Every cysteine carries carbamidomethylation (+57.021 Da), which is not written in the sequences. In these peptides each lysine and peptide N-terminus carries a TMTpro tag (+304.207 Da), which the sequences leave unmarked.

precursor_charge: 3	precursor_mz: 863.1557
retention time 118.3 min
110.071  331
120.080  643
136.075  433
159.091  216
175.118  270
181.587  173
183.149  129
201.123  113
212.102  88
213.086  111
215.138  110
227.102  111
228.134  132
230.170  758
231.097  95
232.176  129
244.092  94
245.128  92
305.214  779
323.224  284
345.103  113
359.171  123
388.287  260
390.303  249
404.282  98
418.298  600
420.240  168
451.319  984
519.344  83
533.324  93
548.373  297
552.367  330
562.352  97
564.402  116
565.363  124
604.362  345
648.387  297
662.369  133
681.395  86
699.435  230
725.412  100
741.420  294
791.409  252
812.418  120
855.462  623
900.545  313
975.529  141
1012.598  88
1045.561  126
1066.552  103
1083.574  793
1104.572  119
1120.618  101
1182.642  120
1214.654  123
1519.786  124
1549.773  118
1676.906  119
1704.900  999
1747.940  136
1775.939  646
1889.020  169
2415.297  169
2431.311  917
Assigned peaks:
451.319,y1
552.367,y2
699.435,y3
1012.598,y6
418.298,b1
519.344,b2
648.387,b3
1704.900,b11
1775.939,b12
1889.020,b13
900.545,b5-NH3
390.303,a1
1676.906,a11
1747.940,a12
359.171,int. PFN
120.080,imm. F
159.091,imm. W
305.214,cleaved tag
Rank 1: ITELRPFNNWEALFTK 99%
PTMs: only the fixed ones
Elemental formula: C109[13C]14H189N25[15N]4O31
Calculated mass: 2586.4455 Da
Precursor mass error: -0.1 ppm
Share of listed intensity explained: 42%
Bonds covered: 9 of 15
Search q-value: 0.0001
Taxon: Mus musculus
Precursor neutral mass: 2586.445 Da
Order taken from the database: L4-W10

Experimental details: Source organism: Mus musculus. Sample details: material: chondrocytes; extract: total protein (unenriched); fraction: 10. enzyme=trypsin. Instrument of acquisition: Orbitrap Fusion Lumos.